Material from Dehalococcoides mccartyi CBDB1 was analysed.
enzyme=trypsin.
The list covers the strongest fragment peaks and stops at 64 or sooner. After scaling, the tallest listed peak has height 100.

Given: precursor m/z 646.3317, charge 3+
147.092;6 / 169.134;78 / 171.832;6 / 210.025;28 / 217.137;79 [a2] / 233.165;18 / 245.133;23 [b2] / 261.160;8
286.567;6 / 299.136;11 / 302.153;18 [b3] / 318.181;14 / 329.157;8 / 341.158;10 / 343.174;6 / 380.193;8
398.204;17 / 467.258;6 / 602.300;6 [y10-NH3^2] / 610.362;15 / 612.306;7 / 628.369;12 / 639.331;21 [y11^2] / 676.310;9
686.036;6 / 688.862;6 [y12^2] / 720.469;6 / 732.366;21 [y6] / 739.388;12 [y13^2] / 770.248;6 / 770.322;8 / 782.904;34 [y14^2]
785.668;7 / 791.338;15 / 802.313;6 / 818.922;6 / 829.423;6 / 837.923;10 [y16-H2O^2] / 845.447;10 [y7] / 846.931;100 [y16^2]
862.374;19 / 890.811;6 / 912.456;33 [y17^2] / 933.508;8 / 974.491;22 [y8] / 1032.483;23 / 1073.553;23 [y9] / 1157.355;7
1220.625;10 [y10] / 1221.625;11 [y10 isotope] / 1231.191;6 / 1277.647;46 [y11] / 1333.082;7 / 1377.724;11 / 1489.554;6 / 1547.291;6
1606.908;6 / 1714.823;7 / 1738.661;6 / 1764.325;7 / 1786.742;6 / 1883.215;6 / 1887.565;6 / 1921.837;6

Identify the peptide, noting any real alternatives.
1) LMGASTVGFVEINDNNKK, 0.99

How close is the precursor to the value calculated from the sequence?
Error +0.4 ppm vs. calculated m/z 646.3314.

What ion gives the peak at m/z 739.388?
Identity of m/z 739.388: y13^2 - the last 13 residues (TVGFVEINDNNKK), charge 2+.

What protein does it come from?
Reductive dehalogenase (DA01_08075, A0A0V8LXD7), residues 193 to 210 (shared; other genes: 1).